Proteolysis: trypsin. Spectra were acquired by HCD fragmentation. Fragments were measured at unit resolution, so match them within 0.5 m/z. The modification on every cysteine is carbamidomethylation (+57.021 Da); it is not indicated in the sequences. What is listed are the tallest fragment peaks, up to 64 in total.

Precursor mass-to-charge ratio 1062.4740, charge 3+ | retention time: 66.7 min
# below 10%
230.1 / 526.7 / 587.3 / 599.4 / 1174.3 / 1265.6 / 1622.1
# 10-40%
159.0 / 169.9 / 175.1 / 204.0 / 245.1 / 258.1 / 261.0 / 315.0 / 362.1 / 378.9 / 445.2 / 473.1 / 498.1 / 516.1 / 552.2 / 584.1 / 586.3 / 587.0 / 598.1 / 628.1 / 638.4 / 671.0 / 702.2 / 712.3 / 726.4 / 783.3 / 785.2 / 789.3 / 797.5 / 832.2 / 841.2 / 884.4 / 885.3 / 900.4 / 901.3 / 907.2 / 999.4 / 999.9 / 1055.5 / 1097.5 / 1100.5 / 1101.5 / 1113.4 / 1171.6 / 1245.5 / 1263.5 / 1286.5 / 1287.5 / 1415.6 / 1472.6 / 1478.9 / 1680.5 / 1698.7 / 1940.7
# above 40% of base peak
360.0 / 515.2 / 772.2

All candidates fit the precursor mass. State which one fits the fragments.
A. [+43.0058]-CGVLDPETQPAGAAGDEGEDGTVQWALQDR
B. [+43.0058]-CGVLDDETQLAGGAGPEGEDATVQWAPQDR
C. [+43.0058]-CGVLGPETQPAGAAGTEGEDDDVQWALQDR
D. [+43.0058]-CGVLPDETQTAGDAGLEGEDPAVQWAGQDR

Candidate B. Matched b and y ions per candidate: 6 for A, 21 for B, 8 for C and 7 for D.

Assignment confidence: probable, 90%
Ion assignments: imm. W 159.0, y1 175.1, b1 204.0, y4^2+ 258.1, b2 261.0, b3 360.0, a4 445.2, b4 473.1, y4-17 498.1, y4 515.2, y4 M+1 516.1, y5 586.3, y6 772.2, b7 832.2, y7 900.4, y7 M+1 901.3, y8 999.4, y9 1100.5, y10 1171.6, b10 1174.3, b11 1245.5, y11 1286.5, y11 M+1 1287.5, y12 1415.6, y13 1472.6, y15 1698.7, y19 1940.7